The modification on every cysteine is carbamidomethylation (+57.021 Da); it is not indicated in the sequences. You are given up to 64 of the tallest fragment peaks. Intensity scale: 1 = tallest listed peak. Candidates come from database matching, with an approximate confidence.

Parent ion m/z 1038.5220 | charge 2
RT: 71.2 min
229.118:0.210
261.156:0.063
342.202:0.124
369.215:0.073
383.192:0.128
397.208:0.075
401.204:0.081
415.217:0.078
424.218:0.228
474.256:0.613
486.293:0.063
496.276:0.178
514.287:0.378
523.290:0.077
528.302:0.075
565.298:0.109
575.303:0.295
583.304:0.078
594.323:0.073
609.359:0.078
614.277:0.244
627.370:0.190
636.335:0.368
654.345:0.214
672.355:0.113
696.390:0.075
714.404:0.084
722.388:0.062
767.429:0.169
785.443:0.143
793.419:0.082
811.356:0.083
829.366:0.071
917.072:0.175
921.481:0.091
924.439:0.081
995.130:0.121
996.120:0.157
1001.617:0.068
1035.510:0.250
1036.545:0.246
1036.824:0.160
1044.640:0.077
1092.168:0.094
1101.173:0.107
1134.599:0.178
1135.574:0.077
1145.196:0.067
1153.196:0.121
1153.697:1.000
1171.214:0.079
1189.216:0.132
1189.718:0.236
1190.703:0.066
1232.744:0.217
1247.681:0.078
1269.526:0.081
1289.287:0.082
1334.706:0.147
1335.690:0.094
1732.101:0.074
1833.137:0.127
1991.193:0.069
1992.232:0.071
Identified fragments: 1035.510 (y10); 614.277 (b6); 424.218 (y3); 1134.599 (y11); 1334.706 (y13); 921.481 (y9); 811.356 (b8-18); 793.419 (y7); 924.439 (b9-18); 1247.681 (y12); 523.290 (y4); 594.323 (y5); 829.366 (b8); 261.156 (y2); 722.388 (y6)
First choice: [Formyl]-ALTDNAQSLVNGAAQAVYNK
Conf.: 25%
Also possible: nothing close

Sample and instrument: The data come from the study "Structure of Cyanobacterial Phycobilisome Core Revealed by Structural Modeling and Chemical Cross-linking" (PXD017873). The sample under study is from Synechocystis sp. PCC 6803 substr. GT-S. Enzymatic digestion was performed using trypsin. Source instrument: Q Exactive HF.